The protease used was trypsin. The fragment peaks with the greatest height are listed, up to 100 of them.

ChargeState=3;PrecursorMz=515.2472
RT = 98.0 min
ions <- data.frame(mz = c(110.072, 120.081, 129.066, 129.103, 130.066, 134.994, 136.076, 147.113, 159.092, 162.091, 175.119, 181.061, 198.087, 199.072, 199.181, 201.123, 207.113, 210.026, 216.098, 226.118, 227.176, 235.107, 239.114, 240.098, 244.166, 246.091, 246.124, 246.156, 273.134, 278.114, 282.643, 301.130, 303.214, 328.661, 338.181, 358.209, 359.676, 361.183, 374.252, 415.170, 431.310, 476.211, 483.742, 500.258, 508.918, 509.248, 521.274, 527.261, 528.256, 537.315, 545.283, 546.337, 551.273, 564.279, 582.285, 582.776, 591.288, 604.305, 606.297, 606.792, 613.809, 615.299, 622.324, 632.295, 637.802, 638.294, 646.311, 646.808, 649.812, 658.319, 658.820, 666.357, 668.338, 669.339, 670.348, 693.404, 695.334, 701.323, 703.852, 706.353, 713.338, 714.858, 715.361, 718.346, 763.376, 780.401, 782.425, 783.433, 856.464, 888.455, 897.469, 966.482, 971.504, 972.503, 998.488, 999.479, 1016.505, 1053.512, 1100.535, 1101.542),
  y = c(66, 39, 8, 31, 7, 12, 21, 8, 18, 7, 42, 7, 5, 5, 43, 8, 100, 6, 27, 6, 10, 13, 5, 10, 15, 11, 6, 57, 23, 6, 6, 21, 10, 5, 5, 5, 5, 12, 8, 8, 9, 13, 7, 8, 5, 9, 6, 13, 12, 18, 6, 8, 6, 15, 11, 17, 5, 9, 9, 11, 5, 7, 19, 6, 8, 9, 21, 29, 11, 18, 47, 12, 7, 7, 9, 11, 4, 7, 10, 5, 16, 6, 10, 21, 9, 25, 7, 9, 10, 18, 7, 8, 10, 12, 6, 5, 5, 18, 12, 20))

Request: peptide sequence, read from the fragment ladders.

The uncharged mass of the precursor at m/z 515.2472 (3+) is 1542.720 Da.

y series, C-terminal residue first, counted from water plus a proton (19.018):
y1 175.119: +156.101 = R
y2 303.214: +128.095 = K
y3 374.252: +71.038 = A
y4 537.315: +163.063 = Y
y5 666.357: +129.042 = E
y6 780.401: +114.044 = N
y7 966.482: +186.081 = W
y8 1053.512: +87.030 = S
Final y -> MH+: 490.22 = a gap that this step does not resolve

Together the steps give {490.22}SWNEYAKR, with each open stretch written as its mass.

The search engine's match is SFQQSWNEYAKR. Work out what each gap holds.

SFQQ accounts for the 490.22 gap (calc. 490.218).
Peptide mass: 1542.722 Da (calculated).

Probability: 0.99
Labelled peaks: 175.119 y1; 303.214 y2; 374.252 y3; 537.315 y4; 666.357 y5; 780.401 y6; 966.482 y7; 483.742 y7++; 1053.512 y8; 527.261 y8++; 591.288 y9++; 235.107 b2; 763.376 y6-NH3; 582.285 y9-H2O++; 582.776 y9-NH3++; 646.311 y10-H2O++; 646.808 y10-NH3++; 207.113 a2; 509.248 precursor-H2O+++; 120.081 imm. F; 136.076 imm. Y; 159.092 imm. W
Probable co-eluting peptide: HYGGLQGLNKDDAR (3+, m/z 515.26): 246.156 y2; 301.130 b2; 361.183 y3; 415.170 b4; 476.211 y4; 528.256 b5; 604.305 y5; 713.338 b7; 718.346 y6; 888.455 y8